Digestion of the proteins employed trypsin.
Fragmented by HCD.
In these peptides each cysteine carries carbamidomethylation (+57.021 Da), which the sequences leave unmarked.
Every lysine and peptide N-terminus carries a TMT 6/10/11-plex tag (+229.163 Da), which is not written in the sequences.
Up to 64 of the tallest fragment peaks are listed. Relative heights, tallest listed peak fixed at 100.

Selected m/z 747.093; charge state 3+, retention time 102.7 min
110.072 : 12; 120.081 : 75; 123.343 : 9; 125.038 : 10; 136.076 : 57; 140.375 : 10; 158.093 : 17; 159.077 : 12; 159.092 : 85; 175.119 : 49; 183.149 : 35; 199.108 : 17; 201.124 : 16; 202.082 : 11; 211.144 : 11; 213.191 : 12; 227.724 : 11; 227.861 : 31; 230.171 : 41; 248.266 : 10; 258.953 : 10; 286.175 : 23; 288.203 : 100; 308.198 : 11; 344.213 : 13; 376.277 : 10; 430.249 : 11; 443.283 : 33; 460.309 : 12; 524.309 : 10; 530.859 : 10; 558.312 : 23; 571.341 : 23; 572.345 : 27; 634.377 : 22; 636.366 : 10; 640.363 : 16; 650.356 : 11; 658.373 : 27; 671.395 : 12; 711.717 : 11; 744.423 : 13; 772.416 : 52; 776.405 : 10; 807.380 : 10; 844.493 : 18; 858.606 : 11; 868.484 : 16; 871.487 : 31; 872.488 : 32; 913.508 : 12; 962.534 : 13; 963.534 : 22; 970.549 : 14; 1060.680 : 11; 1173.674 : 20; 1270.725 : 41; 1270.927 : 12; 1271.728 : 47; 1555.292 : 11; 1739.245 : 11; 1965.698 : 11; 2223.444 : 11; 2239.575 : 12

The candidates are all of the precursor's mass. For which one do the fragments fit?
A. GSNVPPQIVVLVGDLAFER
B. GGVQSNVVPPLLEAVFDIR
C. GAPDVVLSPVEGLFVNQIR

Answer: B, GGVQSNVVPPLLEAVFDIR.

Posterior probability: 0.99
Annotation:
175.119  y1
288.203  y2
962.534  y8
344.213  b2
443.283  b3
571.341  b4
658.373  b5
772.416  b6
871.487  b7
970.549  b8
158.093  y1-NH3
640.363  b5-H2O
744.423  a6
308.198  internal PPL
524.309  internal PLLEA
120.081  imm. F
230.171  cleaved tag
872.488  b7 isotope